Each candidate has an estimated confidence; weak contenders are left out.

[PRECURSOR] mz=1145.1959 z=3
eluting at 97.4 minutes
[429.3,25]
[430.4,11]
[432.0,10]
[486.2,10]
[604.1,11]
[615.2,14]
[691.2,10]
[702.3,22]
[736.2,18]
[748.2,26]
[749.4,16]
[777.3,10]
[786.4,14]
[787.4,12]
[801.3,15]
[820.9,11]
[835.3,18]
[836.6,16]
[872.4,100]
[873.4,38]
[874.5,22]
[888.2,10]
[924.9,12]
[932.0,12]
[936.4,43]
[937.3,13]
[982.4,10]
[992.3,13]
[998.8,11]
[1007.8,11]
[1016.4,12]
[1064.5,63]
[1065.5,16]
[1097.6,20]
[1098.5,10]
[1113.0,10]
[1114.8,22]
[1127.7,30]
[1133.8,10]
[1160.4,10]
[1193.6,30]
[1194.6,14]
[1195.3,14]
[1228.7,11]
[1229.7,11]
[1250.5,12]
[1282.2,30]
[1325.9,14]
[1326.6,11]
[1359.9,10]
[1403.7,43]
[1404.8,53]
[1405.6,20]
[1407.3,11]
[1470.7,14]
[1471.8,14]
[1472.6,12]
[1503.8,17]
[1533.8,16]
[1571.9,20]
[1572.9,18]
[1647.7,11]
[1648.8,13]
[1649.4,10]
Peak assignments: 432.0 (y4), 604.1 (y6), 691.2 (y7), 748.2 (y8), 835.3 (y9), 936.4 (y10), 1193.6 (y13), 1403.7 (y15), 1647.7 (y17), 932.0 (y20 2+), 982.4 (y21 2+), 429.3 (b2), 801.3 (b6), 872.4 (b7), 1097.6 (b9), 1228.7 (b10), 1470.7 (b12), 1571.9 (b13), 1016.4 (b18 2+), 702.3 (y15 2+ or a5), 1064.5 (y12 or b19 2+), 873.4 (b7 isotope), 937.3 (y10 isotope), 1098.5 (b9 isotope), 1194.6 (y13 isotope), 1229.7 (b10 isotope), 1471.8 (b12 isotope), 1572.9 (b13 isotope), 1648.8 (y17 isotope)
Best candidate: (+229.16)-AQPGM(+15.99)AAPQMELTSGADEPIEGATSGSGDDAAR (confidence 98%)
Chemical formula: C136[13C]4H226N39[15N]O56S2; Bonds covered: 16 of 32; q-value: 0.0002; Protein match: Adaptor protein complex 1/2 (AP-1/2) (PAPYR_2423, A0ABQ8UQC8); Stretches of unproven order: A1-Q2, P3-A6, P8-Q9, E11-L12, S14-A16, D17-E18, P19-I20, E21-A23, G28-D29, D30-R33

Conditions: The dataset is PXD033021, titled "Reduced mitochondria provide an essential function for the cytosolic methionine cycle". The sample is from Paratrimastix pyriformis. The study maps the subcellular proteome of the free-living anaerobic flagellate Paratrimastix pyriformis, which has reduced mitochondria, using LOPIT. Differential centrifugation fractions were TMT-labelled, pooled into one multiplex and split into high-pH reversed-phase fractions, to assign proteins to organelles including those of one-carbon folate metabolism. The sample: material: cells; tmt channels: differential centrifugation subcellular fractions (LOPIT). The proteins underwent trypsin digestion. Acquired on Orbitrap Fusion with CID. Fragment masses are of low resolution, good to about 0.5 m/z.